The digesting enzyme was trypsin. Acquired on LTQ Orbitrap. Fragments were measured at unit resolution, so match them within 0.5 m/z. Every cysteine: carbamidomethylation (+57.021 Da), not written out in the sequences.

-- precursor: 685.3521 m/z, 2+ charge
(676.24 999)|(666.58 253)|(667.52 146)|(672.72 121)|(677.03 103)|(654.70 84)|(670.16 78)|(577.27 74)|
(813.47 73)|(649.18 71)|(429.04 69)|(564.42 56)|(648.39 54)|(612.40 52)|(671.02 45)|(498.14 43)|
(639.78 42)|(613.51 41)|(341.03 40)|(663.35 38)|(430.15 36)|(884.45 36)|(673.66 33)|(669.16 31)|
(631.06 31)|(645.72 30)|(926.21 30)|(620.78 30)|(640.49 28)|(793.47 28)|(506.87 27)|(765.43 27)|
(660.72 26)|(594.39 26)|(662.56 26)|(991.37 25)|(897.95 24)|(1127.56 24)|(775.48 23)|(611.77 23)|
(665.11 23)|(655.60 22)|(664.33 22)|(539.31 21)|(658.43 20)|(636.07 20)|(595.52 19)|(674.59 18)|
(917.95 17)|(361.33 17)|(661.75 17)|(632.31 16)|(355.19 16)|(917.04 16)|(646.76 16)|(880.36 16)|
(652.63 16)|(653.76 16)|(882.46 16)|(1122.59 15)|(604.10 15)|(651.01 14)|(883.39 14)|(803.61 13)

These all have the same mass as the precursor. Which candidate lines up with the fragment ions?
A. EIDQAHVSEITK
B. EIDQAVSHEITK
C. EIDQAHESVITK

Which one? A, EIDQAHVSEITK. The b and y ions that match come to 13 for A, 10 for B and 10 for C.

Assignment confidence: 0.99
Annotation: {"b5-H2O": 539.31, "y5": 577.27, "y6-H2O": 658.43, "b7-H2O": 775.48, "b7": 793.47, "y7": 813.47, "y8": 884.45, "b9-H2O": 991.37, "y10": 1127.56}